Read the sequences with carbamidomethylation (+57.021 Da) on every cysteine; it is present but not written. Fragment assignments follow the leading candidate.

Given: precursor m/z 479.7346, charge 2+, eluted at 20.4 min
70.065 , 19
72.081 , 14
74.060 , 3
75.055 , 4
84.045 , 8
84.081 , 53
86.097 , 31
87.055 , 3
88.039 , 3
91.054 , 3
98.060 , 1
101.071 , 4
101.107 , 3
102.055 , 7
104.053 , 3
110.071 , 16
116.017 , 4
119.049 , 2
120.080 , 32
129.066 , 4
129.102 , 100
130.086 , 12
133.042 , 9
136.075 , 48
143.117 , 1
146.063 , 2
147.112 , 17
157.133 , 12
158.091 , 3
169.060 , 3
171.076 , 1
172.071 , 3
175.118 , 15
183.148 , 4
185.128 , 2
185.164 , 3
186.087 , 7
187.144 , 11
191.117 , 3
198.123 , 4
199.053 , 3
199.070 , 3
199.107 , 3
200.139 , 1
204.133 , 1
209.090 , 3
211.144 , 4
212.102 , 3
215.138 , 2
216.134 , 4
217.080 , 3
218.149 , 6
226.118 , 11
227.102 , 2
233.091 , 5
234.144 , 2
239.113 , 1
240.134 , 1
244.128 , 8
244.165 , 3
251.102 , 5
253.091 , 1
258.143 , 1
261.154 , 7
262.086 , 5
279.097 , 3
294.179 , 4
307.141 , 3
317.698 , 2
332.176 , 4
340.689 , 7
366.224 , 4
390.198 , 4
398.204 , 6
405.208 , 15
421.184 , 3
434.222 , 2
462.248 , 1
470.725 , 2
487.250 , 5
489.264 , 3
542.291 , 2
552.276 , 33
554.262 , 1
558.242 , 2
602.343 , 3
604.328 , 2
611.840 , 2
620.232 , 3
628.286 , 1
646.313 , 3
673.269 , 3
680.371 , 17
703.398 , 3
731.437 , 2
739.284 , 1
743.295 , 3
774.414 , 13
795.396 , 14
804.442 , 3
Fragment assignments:
175.12  y1
405.21  y3
552.28  y4
680.37  y5
340.69  y5++
795.40  y6
398.20  y6++
279.10  b2
554.26  b4
158.09  y1-NH3
332.18  y5-NH3++
251.10  a2
470.73  precursor-H2O++
74.06  imm T
84.05  imm E-H2O
84.08  imm K-NH3
88.04  imm D
101.11  imm K
102.06  imm E
120.08  imm F
136.08  imm Y
Top hit: YDKFTER
Reliability: 0.98
Modifications: none | Formula: C43H63N11O14 | Calculated mass: 957.4556 Da | Bonds covered: 5 of 6 | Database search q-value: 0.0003 | Source protein: DNAH (MEDL_44628, A0A8S3TJY6) | Organism: Mytilus edulis | Neutral mass: 957.455 Da | Order not shown by the fragments: T5-E6

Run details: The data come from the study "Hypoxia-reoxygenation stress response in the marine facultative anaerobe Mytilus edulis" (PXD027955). Material from Mytilus edulis was analysed. Enzyme used for proteolysis: trypsin. MS used: Q Exactive.